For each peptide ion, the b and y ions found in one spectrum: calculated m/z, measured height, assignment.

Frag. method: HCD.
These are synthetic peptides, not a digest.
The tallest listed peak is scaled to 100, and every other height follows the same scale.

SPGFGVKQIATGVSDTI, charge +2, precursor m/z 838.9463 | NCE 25
132.102 5 y1
185.092 9 b2
233.150 62 y2
242.114 12 b3
348.177 10 y3
389.182 19 b4
435.209 29 y4
446.203 5 b5
493.277 1 b10++
534.277 8 y5
543.801 4 b11++
545.272 32 b6
572.311 29 b12++
591.298 19 y6
621.846 49 b13++
665.362 25 b14++
673.367 12 b7
692.346 34 y7
718.393 2 y14++
722.875 81 b15++
746.904 4 y15++
763.383 22 y8
773.399 100 b16++
795.430 8 y16++
801.425 16 b8
876.467 2 y9
914.509 54 b9
985.547 61 b10
1004.526 4 y10
1086.594 41 b11
1132.621 11 y11
1143.616 21 b12
1231.689 2 y12
1242.684 73 b13
1288.711 12 y13
1329.716 14 b14
1444.743 14 b15
1492.801 5 y15

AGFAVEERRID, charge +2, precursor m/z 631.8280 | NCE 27
134.045 4 y1
247.129 3 y2
276.134 29 b3
344.690 20 y5++
347.171 24 b4
403.230 8 y3
446.240 17 b5
458.746 4 y7++
494.265 7 y8++
508.767 89 b9++
559.331 53 y4
565.309 100 b10++
567.799 10 y9++
575.282 14 b6
596.309 8 y10++
688.374 15 y5
704.325 20 b7
860.426 6 b8

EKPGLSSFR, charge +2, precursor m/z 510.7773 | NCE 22
258.145 6 b2
382.208 37 y7++
446.256 7 y8++
496.251 5 y4
525.303 2 b5
666.357 3 y6
763.410 100 y7

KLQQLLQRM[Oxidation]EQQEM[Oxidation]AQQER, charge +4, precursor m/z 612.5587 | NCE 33
175.119 76 y1
242.186 10 b2
249.655 3 b4++
280.643 3 y4++
304.162 20 y2
306.197 3 b5++
316.162 2 y5++
362.739 5 b6++
370.245 7 b3
389.679 6 y6++
432.220 67 y3
471.594 6 b11+++
498.303 22 b4
504.819 6 b8++
514.280 7 b12+++
557.294 5 b13+++
560.279 59 y4
578.337 7 b9++
606.306 62 b14+++
611.388 43 b5
631.316 100 y5
642.858 37 b10++
706.888 51 b11++
724.472 6 b6
770.917 29 b12++
778.351 29 y6
835.438 23 b13++
907.394 10 y7

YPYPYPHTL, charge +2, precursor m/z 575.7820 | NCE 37
132.102 4 y1
233.150 11 y2
234.134 15 y4++
261.123 96 b2
364.192 9 y6++
370.208 30 y3
424.187 11 b3
445.724 3 y7++
467.261 100 y4
494.250 2 y8++
521.239 11 b4
630.325 14 y5
684.303 7 b5
727.377 41 y6
781.356 3 b6
890.441 14 y7
987.493 2 y8

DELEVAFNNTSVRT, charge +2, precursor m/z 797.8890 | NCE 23
245.077 36 b2
276.167 30 y2
358.161 35 b3
375.235 7 y3
462.267 17 y4
487.203 77 b4
505.257 1 y9++
554.791 5 y10++
563.315 10 y5
586.272 42 b5
619.312 6 y11++
657.309 33 b6
675.854 12 y12++
677.358 13 y6
738.360 9 b13++
791.401 41 y7
804.377 13 b7
918.420 3 b8
938.469 66 y8
1009.506 100 y9
1032.463 3 b9
1108.575 43 y10
1133.511 5 b10
1237.617 16 y11
1319.611 1 b12
1350.701 1 y12

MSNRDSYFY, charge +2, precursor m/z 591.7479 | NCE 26
182.081 43 y1
219.080 2 b2
329.150 41 y2
427.677 3 b7++
489.224 2 b4
492.213 3 y3
501.211 3 b8++
604.251 2 b5
691.283 10 b6
850.373 1 y6
854.346 100 b7
964.416 5 y7
1001.415 58 b8
1051.448 12 y8

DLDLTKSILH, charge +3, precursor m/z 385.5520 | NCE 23
156.077 25 y1
229.118 11 b2
235.142 1 y4++
269.161 5 y2
299.190 3 y5++
344.145 2 b3
349.713 7 y6++
382.245 2 y3
406.255 14 y7++
463.769 100 y8++
469.277 10 y4
520.311 9 y9++
597.372 3 y5
698.420 6 y6

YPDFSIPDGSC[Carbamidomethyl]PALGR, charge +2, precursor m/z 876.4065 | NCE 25
232.140 3 y2
261.123 2 b2
345.224 1 y3
376.150 4 b3
513.314 4 y5
515.243 1 y10++
523.219 6 b4
610.251 5 b5
673.345 2 y6
723.335 31 b6
794.875 7 y15++
817.398 9 y8
932.425 2 y9
935.415 5 b8
1029.478 100 y10
1142.562 6 y11
1229.594 8 y12
1239.499 1 b11
1376.663 2 y13
1491.690 2 y14

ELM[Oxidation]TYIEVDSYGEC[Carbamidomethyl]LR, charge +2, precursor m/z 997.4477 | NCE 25
175.119 7 y1
288.203 2 y2
390.169 11 b3
448.234 10 y3
491.217 9 b4
634.298 31 y5
654.280 20 b5
767.364 14 b6
797.361 12 y6
876.384 6 y14++
884.393 27 y7
896.407 7 b7
995.475 7 b8
999.420 62 y8
1098.488 45 y9
1227.531 100 y10
1340.615 93 y11
1503.678 25 y12
1604.726 19 y13

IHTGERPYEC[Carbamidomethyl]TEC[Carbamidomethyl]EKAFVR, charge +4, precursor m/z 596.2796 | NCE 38
175.119 33 y1
251.150 75 b2
274.187 9 y2
310.698 7 y5++
352.198 4 b3
421.256 37 y3
455.234 24 y7++
492.293 100 y4
519.755 4 y8++
542.265 4 b9++
563.585 2 y13+++
570.279 4 y9++
615.619 4 y14+++
620.388 53 y5
622.280 2 b10++
650.295 9 y10++
672.804 1 b11++
677.640 13 y16+++
694.363 2 b6
711.323 37 y17+++
714.816 3 y11++
749.430 36 y6
757.009 3 y18+++
796.348 3 y12++
844.874 7 y13++
909.461 40 y7
922.925 2 y14++
987.446 2 y15++
1015.957 6 y16++
1038.504 16 y8
1066.480 9 y17++
1139.551 9 y9
1299.582 4 y10
1428.625 2 y11
1473.643 1 b12

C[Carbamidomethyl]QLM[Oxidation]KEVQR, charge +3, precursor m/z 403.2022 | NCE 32
175.119 39 y1
201.627 3 y3++
289.096 32 b2
303.178 48 y2
330.195 19 y5++
339.159 3 b5++
402.181 26 b3
402.246 99 y3
403.713 30 y6++
460.255 18 y7++
524.284 2 y8++
531.289 100 y4
549.216 4 b4
659.383 58 y5
806.419 4 y6